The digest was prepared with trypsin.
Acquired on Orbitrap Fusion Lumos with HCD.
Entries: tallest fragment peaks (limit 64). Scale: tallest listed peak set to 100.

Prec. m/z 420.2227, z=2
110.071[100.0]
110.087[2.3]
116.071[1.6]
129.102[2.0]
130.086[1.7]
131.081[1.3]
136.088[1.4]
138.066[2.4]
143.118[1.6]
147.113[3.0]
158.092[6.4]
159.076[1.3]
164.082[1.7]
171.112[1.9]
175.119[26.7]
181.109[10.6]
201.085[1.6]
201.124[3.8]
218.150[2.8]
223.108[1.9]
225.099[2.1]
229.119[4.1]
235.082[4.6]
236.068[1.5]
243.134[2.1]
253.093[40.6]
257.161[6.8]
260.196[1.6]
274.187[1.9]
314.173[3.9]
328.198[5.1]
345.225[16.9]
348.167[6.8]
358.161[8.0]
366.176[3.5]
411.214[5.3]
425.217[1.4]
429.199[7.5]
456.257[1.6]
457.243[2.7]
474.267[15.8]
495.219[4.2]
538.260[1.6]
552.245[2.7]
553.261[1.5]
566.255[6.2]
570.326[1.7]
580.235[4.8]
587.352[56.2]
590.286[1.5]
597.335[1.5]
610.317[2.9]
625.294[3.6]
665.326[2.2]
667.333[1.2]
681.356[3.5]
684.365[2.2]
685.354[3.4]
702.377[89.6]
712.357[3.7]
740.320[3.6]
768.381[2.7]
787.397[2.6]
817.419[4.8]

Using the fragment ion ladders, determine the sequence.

The neutral mass of the precursor (m/z 420.2227, 2+) is 838.431 Da.

y ladder as read from the C-terminus, with water plus a proton (19.018) as the base:
y1 175.119: +156.101 = R
y2 274.187: +99.068 = V
y3 345.225: +71.038 = A
y4 474.267: +129.042 = E
y5 587.352: +113.085 = L/I
y6 702.377: +115.025 = D
Remainder from the last y ion to MH+: 137.06 = H

With a proton (1.007) as the starting point, the b ladder from the N-terminus reads:
b2 253.093: +252.086 = tentatively D + H, order unknown
b3 366.176: +113.083 = L/I
b4 495.219: +129.043 = E
b5 566.255: +71.036 = A
b6 665.326: +99.071 = V
Mass difference, last b ion to MH+ minus H2O: 156.10 = R

For the matched peptide, HDIEAVR, the calculated mass is 838.430 Da. These steps cannot tell L from I.

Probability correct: 0.99
Assignments: y1 +R (175.119); y2 +V (274.187); y3 +A (345.225); y4 +E (474.267); y5 +I (587.352); y6 +D (702.377); b2 +HD (253.093); b3 +I (366.176); b4 +E (495.219); b5 +A (566.255); b6 +V (665.326); y1-NH3 (158.092); y2-NH3 (257.161); y3-NH3 (328.198); y4-H2O (456.257); y4-NH3 (457.243); y5-NH3 (570.326); y6-H2O (684.365); y6-NH3 (685.354); b2-H2O (235.082); b3-H2O (348.167); a2 (225.099); a5 (538.260); p-H2O^2 (411.214); internal AV-CO (143.118); internal AV (171.112); internal DI-CO (201.124); internal DI (229.119); internal IE (243.134); internal IEA (314.173); internal DIE (358.161); internal DIEA (429.199); imm. H (110.071)